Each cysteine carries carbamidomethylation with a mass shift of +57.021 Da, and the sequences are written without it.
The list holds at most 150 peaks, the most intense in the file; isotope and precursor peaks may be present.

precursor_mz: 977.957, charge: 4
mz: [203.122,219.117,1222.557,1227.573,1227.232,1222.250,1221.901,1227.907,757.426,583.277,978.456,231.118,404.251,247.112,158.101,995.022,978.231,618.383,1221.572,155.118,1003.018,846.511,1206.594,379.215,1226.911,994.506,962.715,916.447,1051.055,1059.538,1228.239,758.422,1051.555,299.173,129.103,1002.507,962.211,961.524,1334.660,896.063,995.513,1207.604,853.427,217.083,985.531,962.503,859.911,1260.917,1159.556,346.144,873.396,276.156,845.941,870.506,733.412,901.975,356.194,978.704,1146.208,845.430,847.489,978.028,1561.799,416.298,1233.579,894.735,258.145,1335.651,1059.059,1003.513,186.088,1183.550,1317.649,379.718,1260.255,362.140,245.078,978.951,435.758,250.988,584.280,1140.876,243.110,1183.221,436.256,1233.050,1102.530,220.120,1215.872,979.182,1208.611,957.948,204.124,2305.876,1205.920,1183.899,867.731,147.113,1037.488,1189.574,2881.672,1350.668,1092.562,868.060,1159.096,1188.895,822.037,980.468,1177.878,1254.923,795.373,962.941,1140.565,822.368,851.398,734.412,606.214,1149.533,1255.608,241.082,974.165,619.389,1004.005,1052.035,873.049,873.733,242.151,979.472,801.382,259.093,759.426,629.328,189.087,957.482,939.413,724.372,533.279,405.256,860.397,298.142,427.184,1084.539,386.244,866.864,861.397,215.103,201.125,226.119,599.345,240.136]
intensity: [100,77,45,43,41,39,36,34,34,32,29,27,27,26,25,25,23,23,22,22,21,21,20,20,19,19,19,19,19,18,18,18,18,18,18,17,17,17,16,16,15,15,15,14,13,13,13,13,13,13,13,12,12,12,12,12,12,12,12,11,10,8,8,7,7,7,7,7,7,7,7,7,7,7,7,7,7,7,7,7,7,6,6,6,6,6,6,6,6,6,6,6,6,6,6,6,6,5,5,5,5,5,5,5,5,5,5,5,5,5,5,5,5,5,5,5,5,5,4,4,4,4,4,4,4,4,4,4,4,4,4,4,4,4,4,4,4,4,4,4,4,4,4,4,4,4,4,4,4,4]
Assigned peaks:
  129.103 y_1-H2O
  147.113 y_1
  219.117 a_2
  220.120 a_2 M+1
  247.112 b_2
  258.145 y_2-H2O
  276.156 y_2
  298.142 b_3-CH4SO
  299.173 int LGQ
  356.194 int IQN
  362.140 b_3
  386.244 y_3-H2O
  404.251 y_3
  405.256 y_3 M+1
  427.184 b_4-CH4SO
  606.214 b_5
  618.383 y_5
  619.389 y_5 M+1
  724.372 y_12^2
  733.412 y_6
  734.412 y_6 M+1
  845.430 y_14^2
  901.975 y_15^2
  957.482 y_16-NH3^2
  961.524 y_8
  994.506 y_17^2
  1051.055 y_18^2
  1051.555 y_18^2 M+1
  1092.562 y_9
  1183.221 y_30^3
  1183.550 y_30^3 M+1
  1189.574 y_10-NH3
  1206.594 y_10
  1207.604 y_10 M+1
  1208.611 y_10 M+2
  1221.572 y_31^3
  1221.901 y_31^3 M+1
  1317.649 y_11-NH3
  1334.660 y_11
  1335.651 y_11 M+1
  1561.799 y_13
Best match: M(ox)VDEDQEEEEDKDSILGQIQNLQNMDLDTIKEK 99%
Source protein: Complexin-4 (CPLX4, Q7Z7G2); Location: 109-141; Taxon: Homo sapiens; Neutral mass: 3907.799 Da

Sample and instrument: Taxonomy: Homo sapiens. Digestion of the proteins employed trypsin. Fragmentation: HCD.